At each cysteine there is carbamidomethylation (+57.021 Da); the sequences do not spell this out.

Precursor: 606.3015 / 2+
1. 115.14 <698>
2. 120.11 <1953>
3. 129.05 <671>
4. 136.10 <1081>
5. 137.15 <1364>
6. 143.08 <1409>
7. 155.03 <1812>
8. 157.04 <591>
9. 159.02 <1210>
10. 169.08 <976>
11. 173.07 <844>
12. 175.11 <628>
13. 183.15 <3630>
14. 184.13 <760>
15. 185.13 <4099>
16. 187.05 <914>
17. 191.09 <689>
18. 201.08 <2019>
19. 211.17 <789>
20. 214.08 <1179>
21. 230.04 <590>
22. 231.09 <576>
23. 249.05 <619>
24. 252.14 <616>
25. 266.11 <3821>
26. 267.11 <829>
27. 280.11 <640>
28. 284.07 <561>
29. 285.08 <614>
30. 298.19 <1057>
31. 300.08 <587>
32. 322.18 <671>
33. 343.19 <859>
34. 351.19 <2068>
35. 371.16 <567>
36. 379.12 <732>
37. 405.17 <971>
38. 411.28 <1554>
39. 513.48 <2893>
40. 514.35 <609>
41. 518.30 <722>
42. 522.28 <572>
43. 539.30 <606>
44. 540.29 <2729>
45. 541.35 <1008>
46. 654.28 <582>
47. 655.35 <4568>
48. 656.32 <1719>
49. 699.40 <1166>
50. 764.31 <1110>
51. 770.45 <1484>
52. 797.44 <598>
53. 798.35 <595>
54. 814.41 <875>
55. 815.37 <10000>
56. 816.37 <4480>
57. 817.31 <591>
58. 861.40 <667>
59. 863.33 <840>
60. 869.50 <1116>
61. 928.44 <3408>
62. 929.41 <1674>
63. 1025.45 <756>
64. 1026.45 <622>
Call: EGPLCDELIR[Label:13C(6)15N(4)]
Conf.: confident
Mods: a heavy SILAC label on R10 | Chemical formula: C44[13C]6H84N10[15N]4O18S | Calculated monoisotopic mass: 1210.5891 Da | Precursor mass error: -0.6 ppm | Intensity explained: 57% | Backbone bonds with an ion: 8 of 9 | Source protein: 116 kDa U5 small nuclear ribonucleoprotein component (EFTUD2, Q15029) | Position in protein: 776-785 | Protein's organism: Homo sapiens | Stretches of unproven order: E1-G2
Ion assignments:
159.02	a2
169.08	b2-H2O
185.13	y1
187.05	b2
266.11	b3-H2O
280.11	y2-H2O
284.07	b3
298.19	y2
379.12	b4-H2O
411.28	y3
513.48	y8++
522.28	y4-H2O
539.30	b5-H2O
540.29	y4
541.35	y4 isotope
654.28	b6-H2O
655.35	y5
656.32	y5 isotope
797.44	y6-H2O
815.37	y6
816.37	y6 isotope
928.44	y7
929.41	y7 isotope
1025.45	y8
1026.45	y8 isotope

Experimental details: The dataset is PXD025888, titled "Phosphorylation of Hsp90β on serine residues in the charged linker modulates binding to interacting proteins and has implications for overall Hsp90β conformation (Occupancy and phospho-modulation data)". Sample source (organism): Homo sapiens. Measurements were performed with Orbitrap Fusion as the instrument. Fragment tolerance: 0.5 m/z.